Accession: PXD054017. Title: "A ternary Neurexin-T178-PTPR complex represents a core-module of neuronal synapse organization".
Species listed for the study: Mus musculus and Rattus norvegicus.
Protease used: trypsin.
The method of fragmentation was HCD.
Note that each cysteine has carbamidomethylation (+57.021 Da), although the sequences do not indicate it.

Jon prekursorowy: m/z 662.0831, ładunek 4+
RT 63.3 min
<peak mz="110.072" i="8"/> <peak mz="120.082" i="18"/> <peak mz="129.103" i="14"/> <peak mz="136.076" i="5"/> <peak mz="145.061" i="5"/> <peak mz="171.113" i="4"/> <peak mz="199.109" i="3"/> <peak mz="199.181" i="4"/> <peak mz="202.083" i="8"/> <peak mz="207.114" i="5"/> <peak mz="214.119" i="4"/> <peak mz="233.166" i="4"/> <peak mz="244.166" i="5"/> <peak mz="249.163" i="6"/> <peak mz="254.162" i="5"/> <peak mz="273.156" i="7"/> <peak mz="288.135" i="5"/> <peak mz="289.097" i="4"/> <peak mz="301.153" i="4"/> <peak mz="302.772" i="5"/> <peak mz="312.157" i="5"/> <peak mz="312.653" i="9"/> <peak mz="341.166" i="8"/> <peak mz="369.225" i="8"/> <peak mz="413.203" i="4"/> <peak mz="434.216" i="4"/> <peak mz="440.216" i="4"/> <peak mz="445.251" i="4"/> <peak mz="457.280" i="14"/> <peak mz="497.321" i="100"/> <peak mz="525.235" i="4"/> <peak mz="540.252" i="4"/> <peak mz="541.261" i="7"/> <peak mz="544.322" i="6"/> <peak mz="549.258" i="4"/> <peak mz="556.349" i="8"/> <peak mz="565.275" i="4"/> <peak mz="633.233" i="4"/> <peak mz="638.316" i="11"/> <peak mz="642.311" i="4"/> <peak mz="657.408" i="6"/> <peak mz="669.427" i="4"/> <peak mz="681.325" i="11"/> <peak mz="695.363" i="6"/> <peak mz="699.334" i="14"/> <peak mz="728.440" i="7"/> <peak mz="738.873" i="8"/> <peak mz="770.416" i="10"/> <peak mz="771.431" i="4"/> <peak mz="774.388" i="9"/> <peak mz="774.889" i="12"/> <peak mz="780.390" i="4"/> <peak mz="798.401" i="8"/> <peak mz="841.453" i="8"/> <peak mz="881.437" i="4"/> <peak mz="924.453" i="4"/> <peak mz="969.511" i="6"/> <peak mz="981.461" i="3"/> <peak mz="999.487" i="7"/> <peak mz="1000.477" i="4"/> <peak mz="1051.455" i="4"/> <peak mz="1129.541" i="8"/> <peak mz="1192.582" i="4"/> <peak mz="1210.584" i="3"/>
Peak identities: 244.166 (y2); 497.321 (y4); 249.163 (y4^2+); 770.416 (y7); 841.453 (y8); 969.511 (y9); 1129.541 (y10); 565.275 (y10^2+); 695.363 (y12^2+); 738.873 (y13^2+); 774.388 (y14^2+); 924.453 (y18^2+); 199.109 (b2); 413.203 (b4); 541.261 (b5); 642.311 (b6); 699.334 (b7); 798.401 (b8); 999.487 (b11); 129.103 (y1-H2O); 681.325 (b7-H2O); 780.390 (b8-H2O); 981.461 (b11-H2O); 1192.582 (b24-H2O^2+); 171.113 (a2); 145.061 (internal SG); 202.083 (internal SGG); 214.119 (internal GGV); 254.162 (internal PR); 289.097 (internal CQ); 301.153 (internal QAT); 312.157 (internal PVD); 440.216 (internal PVDQ); 120.082 (F immonium); 774.889 (y14^2+ 13C)
Matches: {"TPVDQTGVSGGVASFICQATGDPRPK": "very strong, 99%"}
Mods: only the fixed ones
Chemical formula: C112H181N33O39S
Error: +4.4 ppm
Intensity explained: 66%
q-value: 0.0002
Order not fixed by the main ion series: T1-P2, V3-D4, S9-G11, F15-I16, T20-D22, P23-R24, P25-K26